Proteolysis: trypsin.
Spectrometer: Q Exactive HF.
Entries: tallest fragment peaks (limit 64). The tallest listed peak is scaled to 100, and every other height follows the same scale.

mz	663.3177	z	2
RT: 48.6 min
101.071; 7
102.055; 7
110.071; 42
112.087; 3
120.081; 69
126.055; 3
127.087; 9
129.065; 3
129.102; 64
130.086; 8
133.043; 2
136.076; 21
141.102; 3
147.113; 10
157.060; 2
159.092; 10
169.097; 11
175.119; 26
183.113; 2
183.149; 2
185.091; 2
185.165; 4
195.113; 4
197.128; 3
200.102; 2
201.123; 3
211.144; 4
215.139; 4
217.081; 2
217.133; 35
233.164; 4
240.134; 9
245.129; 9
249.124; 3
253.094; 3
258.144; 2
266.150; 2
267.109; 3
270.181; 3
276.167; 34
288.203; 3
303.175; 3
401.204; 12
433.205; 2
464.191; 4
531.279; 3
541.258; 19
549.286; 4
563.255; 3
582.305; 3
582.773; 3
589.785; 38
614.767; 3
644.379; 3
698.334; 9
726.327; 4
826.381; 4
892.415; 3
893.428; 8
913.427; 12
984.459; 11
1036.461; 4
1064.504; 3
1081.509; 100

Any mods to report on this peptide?
Yes, the peptide is modified: carbamidomethylation on C7.

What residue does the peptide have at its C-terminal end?
It is arginine (R).

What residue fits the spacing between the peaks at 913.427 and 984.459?
Difference 71.032, in line with alanine (A) (residue mass 71.037).

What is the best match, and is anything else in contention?
FPPASQC(cam)YSLR
Confidence in the match: 99%

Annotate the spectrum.
imm. Q at 101.07; imm. R-NH3 at 112.09; imm. F at 120.08; imm. C(cam) at 133.04; imm. Y at 136.08; int PA-CO at 141.10; int PA at 169.10; y1 at 175.12; int SL-H2O at 183.11; int PP at 195.11; int SL at 201.12; a2 at 217.13; b2 at 245.13; int PPA at 266.15; y2 at 288.20; y9(2+) at 541.26; y10(2+) at 589.79; y5 at 698.33; y6 at 826.38; y7 at 913.43; y8 at 984.46; y9 at 1081.51

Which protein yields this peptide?
Purine nucleoside phosphorylase (DPMN_126390, A0A9D4JY33), residues 187 to 197.